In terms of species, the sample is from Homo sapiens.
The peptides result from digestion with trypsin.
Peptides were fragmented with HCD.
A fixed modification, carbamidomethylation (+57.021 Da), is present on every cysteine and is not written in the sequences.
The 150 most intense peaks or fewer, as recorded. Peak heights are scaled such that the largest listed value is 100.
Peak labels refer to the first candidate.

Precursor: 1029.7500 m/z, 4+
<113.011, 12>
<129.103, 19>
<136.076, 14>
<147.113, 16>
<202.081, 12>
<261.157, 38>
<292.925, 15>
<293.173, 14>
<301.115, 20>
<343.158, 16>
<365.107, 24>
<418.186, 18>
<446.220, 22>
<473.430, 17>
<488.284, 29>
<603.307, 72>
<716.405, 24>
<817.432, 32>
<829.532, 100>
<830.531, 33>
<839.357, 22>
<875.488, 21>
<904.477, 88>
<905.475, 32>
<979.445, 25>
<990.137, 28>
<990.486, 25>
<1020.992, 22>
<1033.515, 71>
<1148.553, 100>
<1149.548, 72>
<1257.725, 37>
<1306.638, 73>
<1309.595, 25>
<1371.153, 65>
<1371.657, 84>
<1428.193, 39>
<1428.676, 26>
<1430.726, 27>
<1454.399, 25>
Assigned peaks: a2 (129.103), y1 (147.113), y2 (261.157), b6-H2O^2+ (293.173), y4 (488.284), y5 (603.307), y6 (716.405), y7 (817.432), b8 (829.532), b8 isotope (830.531), y8 (904.477), y8 isotope (905.475), b26^3+ (990.137), y9 (1033.515), y10 (1148.553), y10 isotope (1149.548), b12 (1257.725), b23^2+ (1306.638), b24^2+ (1371.153), b24^2+ isotope (1371.657), b25^2+ (1428.193)
Candidate: GVPVLHLIPSPFPEVWHTMDDN[Deamidated]EENLDESTIDNLNK - 0.60; else GVPVLHLIPSPFPEVWHTMDDNEENLDESTIDNLNK picked at isotope +1 - 0.20; else GVPVLHLIPSPFPEVWHTMDDNEEN[Deamidated]LDESTIDNLNK - 0.05
Source protein: Glutaminyl-peptide cyclotransferase (QPCT, Q16769) | Position in protein: 314-349